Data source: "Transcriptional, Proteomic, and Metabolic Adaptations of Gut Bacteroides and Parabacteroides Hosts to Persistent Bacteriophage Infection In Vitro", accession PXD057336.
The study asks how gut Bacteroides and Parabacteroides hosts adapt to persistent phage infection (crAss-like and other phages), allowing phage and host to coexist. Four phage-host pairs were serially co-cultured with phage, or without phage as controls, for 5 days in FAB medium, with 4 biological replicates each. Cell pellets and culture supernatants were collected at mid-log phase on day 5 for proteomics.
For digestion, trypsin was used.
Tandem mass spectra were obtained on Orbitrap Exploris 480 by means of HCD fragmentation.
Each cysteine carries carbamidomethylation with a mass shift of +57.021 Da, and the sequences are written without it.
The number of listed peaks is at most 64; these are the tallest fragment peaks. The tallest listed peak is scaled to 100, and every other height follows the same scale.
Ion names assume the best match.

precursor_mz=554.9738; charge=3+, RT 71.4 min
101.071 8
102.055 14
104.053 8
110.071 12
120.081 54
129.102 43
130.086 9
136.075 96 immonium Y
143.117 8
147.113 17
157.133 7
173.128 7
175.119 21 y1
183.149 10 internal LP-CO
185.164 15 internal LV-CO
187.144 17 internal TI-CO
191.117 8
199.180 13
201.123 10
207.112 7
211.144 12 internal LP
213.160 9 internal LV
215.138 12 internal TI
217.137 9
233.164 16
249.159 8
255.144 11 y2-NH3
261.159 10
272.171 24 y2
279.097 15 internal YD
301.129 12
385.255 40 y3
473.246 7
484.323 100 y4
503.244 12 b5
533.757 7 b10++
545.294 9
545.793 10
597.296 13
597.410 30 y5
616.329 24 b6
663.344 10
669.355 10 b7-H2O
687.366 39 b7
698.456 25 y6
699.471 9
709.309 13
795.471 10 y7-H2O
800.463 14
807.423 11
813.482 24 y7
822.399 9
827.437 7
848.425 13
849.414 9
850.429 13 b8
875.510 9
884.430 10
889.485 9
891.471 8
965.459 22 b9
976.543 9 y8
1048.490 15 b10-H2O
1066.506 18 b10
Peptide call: KTGDTIAYDTLVLPR
Match confidence: secure
Molecular formula: C74H123N19O24; Theoretical neutral mass: 1661.8988 Da; Mass error: +0.4 ppm; Intensity explained: 59%; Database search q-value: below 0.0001; Precursor neutral mass: 1661.900 Da; Residues the ladder does not order: K1-T5